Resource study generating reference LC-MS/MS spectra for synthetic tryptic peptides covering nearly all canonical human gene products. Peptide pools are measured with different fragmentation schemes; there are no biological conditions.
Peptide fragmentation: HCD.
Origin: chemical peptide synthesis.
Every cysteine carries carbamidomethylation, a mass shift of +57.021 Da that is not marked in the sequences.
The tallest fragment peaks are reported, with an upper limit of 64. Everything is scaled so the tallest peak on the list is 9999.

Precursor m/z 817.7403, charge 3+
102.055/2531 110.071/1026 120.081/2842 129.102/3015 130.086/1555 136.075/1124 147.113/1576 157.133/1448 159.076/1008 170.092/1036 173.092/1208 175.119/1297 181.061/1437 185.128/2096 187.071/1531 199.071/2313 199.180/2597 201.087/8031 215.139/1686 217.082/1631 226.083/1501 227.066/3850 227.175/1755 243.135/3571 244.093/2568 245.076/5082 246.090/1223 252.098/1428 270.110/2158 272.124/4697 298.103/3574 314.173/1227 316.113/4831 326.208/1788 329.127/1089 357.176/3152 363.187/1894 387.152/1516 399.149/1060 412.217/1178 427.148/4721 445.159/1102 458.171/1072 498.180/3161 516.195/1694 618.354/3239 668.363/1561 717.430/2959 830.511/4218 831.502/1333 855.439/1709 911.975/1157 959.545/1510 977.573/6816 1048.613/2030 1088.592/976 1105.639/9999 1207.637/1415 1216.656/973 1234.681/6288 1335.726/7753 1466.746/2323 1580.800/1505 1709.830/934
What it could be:
- EDAEALLENMTEGAFLVRVSEK (firm)
Modifications: none
Error: -0.3 ppm
Matched intensity: 86%
Neutral mass: 2450.199 Da
Residues whose order the peaks leave open: E1-D2, R18-V19, S20-E21
Fragment ions: 1105.639 (y10) | 201.087 (int(AE)) | 1335.726 (y12) | 977.573 (y8) | 1234.681 (y11) | 245.076 (b2) | 316.113 (b3) | 427.148 (b4-H2O) | 272.124 (int(AEA)) | 830.511 (y7) | 227.066 (b2-H2O) | 298.103 (b3-H2O) | 243.135 (int(LE)) | 618.354 (y5) | 498.180 (b5-H2O) | 357.176 (int(LEN)) | 129.102 (y1-H2O) | 717.430 (y6) | 120.081 (immonium F) | 199.180 (int(LL-CO)) | 244.093 (int(EN)) | 102.055 (a1) | 1466.746 (y13) | 185.128 (int(AL)) | 1048.613 (y9) | 363.187 (y3) | 227.175 (int(LL)) | 855.439 (y15²⁺) | 516.195 (b5) | 215.139 (int(LE-CO)) | 217.082 (a2) | 147.113 (y1) | 668.363 (y12²⁺) | 130.086 (y1-NH3) | 187.071 (int(DA)) | 387.152 (int(DAEA)) | 1580.800 (y14) | 226.083 (int(EN-H2O)) | 157.133 (int(AL-CO)) | 314.173 (int(EAL)) | 246.090 (int(NM)) | 173.092 (y3-H2O²⁺) | 911.975 (y16²⁺) | 445.159 (b4) | 159.076 (int(DA-CO)) | 1088.592 (y10-NH3) | 1216.656 (y11-H2O) | 1709.830 (y15)